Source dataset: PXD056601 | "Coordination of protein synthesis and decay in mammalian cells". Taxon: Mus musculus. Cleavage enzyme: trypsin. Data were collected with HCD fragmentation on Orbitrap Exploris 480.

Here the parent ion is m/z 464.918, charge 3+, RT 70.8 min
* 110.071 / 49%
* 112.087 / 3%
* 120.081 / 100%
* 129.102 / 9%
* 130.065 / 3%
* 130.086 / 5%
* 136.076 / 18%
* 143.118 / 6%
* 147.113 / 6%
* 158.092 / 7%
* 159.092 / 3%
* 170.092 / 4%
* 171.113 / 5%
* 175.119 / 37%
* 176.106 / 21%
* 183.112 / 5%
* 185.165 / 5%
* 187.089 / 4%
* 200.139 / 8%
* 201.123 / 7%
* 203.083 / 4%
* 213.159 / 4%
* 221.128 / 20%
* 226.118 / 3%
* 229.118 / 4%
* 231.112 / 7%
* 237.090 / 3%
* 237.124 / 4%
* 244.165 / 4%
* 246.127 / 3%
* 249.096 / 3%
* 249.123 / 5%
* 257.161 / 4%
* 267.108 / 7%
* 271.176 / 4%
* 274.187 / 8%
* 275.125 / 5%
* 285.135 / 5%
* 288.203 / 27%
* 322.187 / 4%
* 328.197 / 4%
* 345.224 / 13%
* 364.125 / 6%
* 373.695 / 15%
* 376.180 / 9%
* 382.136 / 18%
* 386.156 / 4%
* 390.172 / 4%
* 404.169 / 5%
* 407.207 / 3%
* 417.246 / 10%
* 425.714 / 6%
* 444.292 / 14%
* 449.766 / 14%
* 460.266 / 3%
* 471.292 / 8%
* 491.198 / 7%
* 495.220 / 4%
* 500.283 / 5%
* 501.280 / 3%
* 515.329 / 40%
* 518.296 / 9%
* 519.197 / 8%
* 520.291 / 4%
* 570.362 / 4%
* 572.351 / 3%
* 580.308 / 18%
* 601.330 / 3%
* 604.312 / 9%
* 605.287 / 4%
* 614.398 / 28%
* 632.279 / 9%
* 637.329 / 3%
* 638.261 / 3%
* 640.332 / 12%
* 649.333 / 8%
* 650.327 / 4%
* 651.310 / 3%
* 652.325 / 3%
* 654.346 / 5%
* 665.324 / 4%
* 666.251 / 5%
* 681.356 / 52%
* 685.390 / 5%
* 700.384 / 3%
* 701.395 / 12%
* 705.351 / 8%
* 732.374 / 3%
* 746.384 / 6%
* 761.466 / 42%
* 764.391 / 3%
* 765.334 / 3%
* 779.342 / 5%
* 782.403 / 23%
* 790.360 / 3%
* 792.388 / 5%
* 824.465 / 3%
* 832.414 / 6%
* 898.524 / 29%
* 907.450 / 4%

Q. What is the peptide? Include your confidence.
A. IDEHHFVAVAVR (confidence 0.99)

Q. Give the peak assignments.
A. [(110.071, "immonium H"), (112.087, "immonium R-NH3"), (120.081, "immonium F"), (143.118, "internal VA-CO"), (158.092, "y1-NH3+"), (171.113, "internal VA"), (175.119, "y1+"), (201.123, "a2+"), (229.118, "b2+"), (249.096, "internal EH-H2O"), (257.161, "y2-NH3+"), (267.108, "internal EH"), (274.187, "y2+"), (275.125, "internal HH"), (285.135, "internal HF"), (328.197, "y3-NH3+"), (345.224, "y3+"), (364.125, "internal DEH-H2O"), (382.136, "internal DEH"), (386.156, "internal EHH-H2O"), (404.169, "internal EHH"), (417.246, "internal FVAV"), (444.292, "y4+"), (449.766, "y8++"), (495.220, "b4+"), (515.329, "y5+"), (518.296, "y9++"), (519.197, "internal DEHH"), (614.398, "y6+"), (632.279, "b5+"), (640.332, "y11++"), (761.466, "y7+"), (779.342, "b6+"), (898.524, "y8+")]

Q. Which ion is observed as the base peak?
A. At m/z 120.081 the ion is immonium F, which denotes the immonium ion of phenylalanine.

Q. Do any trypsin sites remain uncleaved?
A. It has none.

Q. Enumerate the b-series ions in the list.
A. b2, b4, b5 and b6.

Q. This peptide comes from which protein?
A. L-aminoadipate-semialdehyde dehydrogenase-phosphopantetheinyl transferase (Aasdhppt, Q9CQF6), residues 235 to 246.